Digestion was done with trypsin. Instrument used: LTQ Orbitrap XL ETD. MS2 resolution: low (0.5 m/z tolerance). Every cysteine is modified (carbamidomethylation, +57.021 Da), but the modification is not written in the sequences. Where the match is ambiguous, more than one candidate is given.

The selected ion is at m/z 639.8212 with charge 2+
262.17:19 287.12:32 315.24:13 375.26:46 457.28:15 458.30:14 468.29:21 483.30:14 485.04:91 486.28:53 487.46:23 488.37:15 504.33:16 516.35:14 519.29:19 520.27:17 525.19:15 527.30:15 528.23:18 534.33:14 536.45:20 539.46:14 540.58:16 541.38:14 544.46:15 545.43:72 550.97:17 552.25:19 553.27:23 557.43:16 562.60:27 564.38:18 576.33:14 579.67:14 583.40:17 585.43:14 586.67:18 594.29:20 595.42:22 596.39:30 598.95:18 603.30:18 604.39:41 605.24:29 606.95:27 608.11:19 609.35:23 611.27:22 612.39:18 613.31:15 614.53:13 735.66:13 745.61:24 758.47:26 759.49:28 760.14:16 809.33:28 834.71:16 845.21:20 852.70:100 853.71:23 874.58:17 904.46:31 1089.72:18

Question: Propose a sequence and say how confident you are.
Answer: (ac)-M(ox)QSELSGILSR
Confidence in the match: 99%
Other candidates: n/a

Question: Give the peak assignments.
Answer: [(262.17, "y_2"), (375.26, "y_3"), (516.35, "b_4-H2O"), (534.33, "b_4"), (545.43, "y_5"), (745.61, "y_7"), (874.58, "y_8"), (904.46, "b_8"), (1089.72, "y_10")]

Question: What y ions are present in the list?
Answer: y2, y3, y5, y7, y8 and y10.